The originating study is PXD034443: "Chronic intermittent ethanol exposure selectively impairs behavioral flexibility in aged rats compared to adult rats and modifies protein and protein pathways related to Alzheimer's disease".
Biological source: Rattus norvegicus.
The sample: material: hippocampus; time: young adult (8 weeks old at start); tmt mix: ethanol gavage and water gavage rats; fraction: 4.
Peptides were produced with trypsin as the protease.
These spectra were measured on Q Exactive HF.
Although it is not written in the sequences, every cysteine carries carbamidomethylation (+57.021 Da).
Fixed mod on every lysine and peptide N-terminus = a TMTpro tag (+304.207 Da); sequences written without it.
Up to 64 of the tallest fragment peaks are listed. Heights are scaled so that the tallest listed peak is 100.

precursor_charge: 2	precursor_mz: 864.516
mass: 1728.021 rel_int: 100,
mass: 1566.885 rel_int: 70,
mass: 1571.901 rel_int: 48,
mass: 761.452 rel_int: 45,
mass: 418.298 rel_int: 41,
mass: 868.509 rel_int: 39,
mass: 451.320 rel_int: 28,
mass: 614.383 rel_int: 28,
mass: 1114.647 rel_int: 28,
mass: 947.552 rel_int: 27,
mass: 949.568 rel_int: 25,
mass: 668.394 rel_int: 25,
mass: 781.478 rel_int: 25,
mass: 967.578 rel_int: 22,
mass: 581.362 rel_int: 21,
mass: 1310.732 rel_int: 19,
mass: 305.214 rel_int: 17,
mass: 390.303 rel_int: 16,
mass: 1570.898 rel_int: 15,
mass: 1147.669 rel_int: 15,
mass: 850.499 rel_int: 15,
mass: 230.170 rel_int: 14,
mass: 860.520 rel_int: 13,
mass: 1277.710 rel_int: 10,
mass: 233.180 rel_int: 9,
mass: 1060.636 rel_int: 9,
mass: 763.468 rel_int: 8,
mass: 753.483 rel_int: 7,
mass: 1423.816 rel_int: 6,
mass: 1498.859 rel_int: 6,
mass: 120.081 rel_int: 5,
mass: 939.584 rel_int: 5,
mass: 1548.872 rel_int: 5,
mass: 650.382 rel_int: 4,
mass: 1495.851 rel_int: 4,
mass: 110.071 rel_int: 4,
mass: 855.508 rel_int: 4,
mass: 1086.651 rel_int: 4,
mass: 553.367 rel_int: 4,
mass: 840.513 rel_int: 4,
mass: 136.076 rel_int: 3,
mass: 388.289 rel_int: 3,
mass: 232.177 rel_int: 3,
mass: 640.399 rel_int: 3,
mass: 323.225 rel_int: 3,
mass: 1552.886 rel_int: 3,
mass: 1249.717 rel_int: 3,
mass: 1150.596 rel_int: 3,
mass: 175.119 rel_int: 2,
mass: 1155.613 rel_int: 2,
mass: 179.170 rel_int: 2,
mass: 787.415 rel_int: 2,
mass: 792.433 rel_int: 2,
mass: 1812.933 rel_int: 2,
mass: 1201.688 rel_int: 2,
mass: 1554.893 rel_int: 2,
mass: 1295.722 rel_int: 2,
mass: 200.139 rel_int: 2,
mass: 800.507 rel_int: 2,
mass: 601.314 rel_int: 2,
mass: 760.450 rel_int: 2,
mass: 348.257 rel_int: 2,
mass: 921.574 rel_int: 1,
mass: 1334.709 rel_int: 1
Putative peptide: LYSLSVFYK
ID confidence: near certain
PTMs: only the fixed ones | Monoisotopic mass: 1727.0155 Da | Neutral mass: 1727.017 Da
Interpreted peaks: 451.32 y1 | 614.38 y2 | 761.45 y3 | 860.52 y4 | 947.55 y5 | 1060.64 y6 | 1147.67 y7 | 1310.73 y8 | 418.30 b1 | 581.36 b2 | 668.39 b3 | 781.48 b4 | 868.51 b5 | 967.58 b6 | 1114.65 b7 | 1277.71 b8 | 650.38 b3-H2O | 763.47 b4-H2O | 850.50 b5-H2O | 949.57 b6-H2O | 390.30 a1 | 553.37 a2 | 640.40 a3 | 753.48 a4 | 840.51 a5 | 939.58 a6 | 1086.65 a7 | 1249.72 a8 | 855.51 precursor-H2O^2+ | 1728.02 precursor | 120.08 imm(F) | 136.08 imm(Y) | 305.21 tag ion